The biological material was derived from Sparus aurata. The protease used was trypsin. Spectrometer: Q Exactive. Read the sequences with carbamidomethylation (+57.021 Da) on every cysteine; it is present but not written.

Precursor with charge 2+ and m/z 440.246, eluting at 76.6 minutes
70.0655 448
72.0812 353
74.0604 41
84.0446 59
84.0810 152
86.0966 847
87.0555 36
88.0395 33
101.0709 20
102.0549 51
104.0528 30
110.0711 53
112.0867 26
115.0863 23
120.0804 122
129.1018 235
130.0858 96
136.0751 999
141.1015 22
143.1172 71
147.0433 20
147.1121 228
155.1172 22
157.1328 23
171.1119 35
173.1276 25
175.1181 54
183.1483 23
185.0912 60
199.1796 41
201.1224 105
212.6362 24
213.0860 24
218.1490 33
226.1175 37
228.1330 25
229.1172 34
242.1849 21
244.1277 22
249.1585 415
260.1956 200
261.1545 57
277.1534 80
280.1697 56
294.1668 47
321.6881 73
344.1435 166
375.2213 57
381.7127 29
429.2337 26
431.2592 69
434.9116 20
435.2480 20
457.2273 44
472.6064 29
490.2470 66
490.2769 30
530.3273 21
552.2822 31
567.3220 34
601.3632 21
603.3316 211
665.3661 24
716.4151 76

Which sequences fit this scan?
YLIDDLK
Confidence: very strong, 99%
Next best: none

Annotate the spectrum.
- 136.0751: immonium Y
- 86.0966: immonium L/I
- 249.1585: a2+
- 129.1018: y1-H2O+
- 147.1121: y1+
- 603.3316: y5+
- 260.1956: y2+
- 344.1435: internal IDD
- 84.0810: immonium K-NH3
- 201.1224: internal ID-CO
- 130.0858: y1-NH3+
- 277.1534: b2+
- 716.4151: y6+
- 490.2470: y4+
- 375.2213: y3+
- 457.2273: internal LIDD
- 229.1172: internal ID
- 88.0395: immonium D
- 242.1849: y2-H2O+

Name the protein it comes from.
PYD and CARD domain containing (LOC115567534, A0A671Y314), residues 188 to 194.

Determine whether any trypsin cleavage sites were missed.
It has none.

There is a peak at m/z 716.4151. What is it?
The annotation at m/z 716.4151 is y6+, which stands for the last 6 residues (LIDDLK), charge 1+.

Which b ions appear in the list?
b2.